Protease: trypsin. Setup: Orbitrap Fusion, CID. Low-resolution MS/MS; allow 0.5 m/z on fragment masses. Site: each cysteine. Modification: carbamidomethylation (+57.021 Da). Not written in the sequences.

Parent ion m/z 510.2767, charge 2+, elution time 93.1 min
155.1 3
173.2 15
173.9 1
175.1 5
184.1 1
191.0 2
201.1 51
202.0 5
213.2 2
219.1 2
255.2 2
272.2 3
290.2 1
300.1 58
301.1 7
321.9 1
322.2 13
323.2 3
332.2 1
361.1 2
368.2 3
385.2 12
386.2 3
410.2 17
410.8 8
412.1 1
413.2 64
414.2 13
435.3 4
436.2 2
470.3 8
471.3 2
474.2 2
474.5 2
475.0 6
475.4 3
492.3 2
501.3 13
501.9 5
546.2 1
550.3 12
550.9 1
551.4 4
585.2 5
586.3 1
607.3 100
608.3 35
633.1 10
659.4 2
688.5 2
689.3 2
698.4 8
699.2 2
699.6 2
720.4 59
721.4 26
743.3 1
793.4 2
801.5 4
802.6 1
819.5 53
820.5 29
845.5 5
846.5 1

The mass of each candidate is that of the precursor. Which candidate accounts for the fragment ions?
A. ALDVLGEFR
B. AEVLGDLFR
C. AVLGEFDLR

Choice B (AEVLGDLFR).

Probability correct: 99%
Interpreted peaks: 173.2 = a_2; 175.1 = y_1; 201.1 = b_2; 272.2 = a_3; 300.1 = b_3; 322.2 = y_2; 385.2 = a_4; 410.2 = y_7++; 413.2 = b_4; 414.2 = b_4 isotope; 435.3 = y_3; 436.2 = y_3 isotope; 470.3 = b_5; 471.3 = b_5 isotope; 475.0 = y_8++; 501.3 = precursor-H2O++; 550.3 = y_4; 585.2 = b_6; 586.3 = b_6 isotope; 607.3 = y_5; 608.3 = y_5 isotope; 698.4 = b_7; 699.2 = b_7 isotope; 720.4 = y_6; 721.4 = y_6 isotope; 801.5 = y_7-H2O; 802.6 = y_7-H2O isotope; 819.5 = y_7; 820.5 = y_7 isotope; 845.5 = b_8; 846.5 = b_8 isotope